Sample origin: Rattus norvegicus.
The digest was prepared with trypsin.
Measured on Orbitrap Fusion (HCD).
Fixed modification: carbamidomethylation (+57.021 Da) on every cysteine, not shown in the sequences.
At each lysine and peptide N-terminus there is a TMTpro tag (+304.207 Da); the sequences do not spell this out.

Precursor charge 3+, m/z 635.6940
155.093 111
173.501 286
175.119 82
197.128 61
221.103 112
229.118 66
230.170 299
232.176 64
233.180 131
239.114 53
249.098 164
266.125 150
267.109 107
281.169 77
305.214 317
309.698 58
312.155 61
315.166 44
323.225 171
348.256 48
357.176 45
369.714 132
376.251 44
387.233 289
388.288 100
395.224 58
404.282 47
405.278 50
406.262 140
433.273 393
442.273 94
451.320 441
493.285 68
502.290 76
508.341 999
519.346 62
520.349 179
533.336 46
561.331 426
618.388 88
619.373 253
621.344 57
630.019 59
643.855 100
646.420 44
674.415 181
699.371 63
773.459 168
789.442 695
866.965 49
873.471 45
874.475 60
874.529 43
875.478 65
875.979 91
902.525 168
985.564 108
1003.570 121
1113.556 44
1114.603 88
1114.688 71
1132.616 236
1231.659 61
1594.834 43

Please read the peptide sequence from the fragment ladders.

The neutral mass is 1904.060 Da for the 3+ precursor at m/z 635.6940.

From the C-terminus, the y series, with water plus one proton (19.018) as its origin:
y1 451.320: +432.302 = K(+304.21)
y2 508.341: +57.021 = G
y4 773.459: +265.118 = tentatively H + Q, order unknown
y(n) 1231.659: +458.200 = a gap, left open
Remaining mass between the last y ion and MH+: 673.41 = a gap, left open

b series (read from the N-terminus; start 1.007, a proton):
b1 433.273: +432.266 = Q with the terminal +304.21
b2 561.331: +128.058 = Q
b3 674.415: +113.084 = L/I
b4 789.442: +115.027 = D
b5 902.525: +113.083 = L/I
b6 1003.570: +101.045 = T
b7 1132.616: +129.046 = E

Result: QQLDLTE<gap 265.118>GK, incomplete where a mass is shown. L is written for L/I.

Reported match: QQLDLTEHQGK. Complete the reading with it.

265.118 Da is HQ, whose residues add up to 265.117.
Whole peptide: calculated 1904.061 Da, measured 1904.060.

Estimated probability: 0.99
Peak labels:
internal LD 229.118
internal EH-CO 239.114
internal EH-H2O 249.098
internal HQ 266.125
internal EH 267.109
tag ion 305.214
internal QLD 357.176
y4(2+) 387.233
a1 405.278
b1 433.273
y1 451.320
y2 508.341
a2 533.336
b2 561.331
y3-H2O 618.388
y3-NH3 619.373
precursor-NH3(3+) 630.019
a3 646.420
b3 674.415
b9(2+) 699.371
y4 773.459
b4 789.442
a5 874.529
b5 902.525
b6-H2O 985.564
b6 1003.570
b7-H2O 1114.603
b7 1132.616
y8 1231.659